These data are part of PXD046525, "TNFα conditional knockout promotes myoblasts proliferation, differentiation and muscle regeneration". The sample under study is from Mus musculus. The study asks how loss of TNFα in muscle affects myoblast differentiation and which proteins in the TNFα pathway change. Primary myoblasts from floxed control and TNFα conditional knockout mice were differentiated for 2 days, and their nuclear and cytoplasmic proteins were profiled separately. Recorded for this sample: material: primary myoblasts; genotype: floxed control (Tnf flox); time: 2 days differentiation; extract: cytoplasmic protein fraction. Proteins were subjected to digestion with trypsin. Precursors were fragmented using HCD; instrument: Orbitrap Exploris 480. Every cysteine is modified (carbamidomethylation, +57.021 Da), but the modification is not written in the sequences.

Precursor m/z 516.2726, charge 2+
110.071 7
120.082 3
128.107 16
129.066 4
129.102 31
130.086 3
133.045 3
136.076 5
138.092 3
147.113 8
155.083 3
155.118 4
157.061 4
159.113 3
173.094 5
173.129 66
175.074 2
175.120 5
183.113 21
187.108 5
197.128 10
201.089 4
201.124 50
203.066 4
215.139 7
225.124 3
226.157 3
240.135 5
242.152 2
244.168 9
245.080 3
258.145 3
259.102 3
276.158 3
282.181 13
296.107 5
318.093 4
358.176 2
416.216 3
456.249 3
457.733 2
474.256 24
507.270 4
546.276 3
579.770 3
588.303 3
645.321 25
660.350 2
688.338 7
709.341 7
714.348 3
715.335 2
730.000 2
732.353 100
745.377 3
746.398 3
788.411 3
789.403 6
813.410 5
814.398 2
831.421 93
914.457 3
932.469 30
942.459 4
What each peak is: 147.113 y1 +K; 276.158 y2 +E; 474.256 y4 +PT; 588.303 y5 +N; 645.321 y6 +G; 732.353 y7 +S; 831.421 y8 +V; 416.216 y8++; 932.469 y9 +T; 201.124 b2 +VT; 129.102 y1-H2O; 130.086 y1-NH3; 258.145 y2-H2O; 456.249 y4-H2O; 714.348 y7-H2O; 813.410 y8-H2O; 814.398 y8-NH3; 914.457 y9-H2O; 457.733 y9-H2O++; 183.113 b2-H2O; 282.181 b3-H2O; 173.129 a2; 507.270 precursor-H2O++; 159.113 internal-VS-CO; 187.108 internal-VS; 259.102 internal-SGN
Ranking:
- VTVSGNPTEK [firm, 99%]
Formula: C43H74N12O17
Intensity explained: 75%
Backbone bonds with an ion: 8 of 9
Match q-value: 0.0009
Protein's organism: Mus musculus
Observed mass: 1030.531 Da
Specificity: one end was not made by the enzyme
Order taken from the database: P7-T8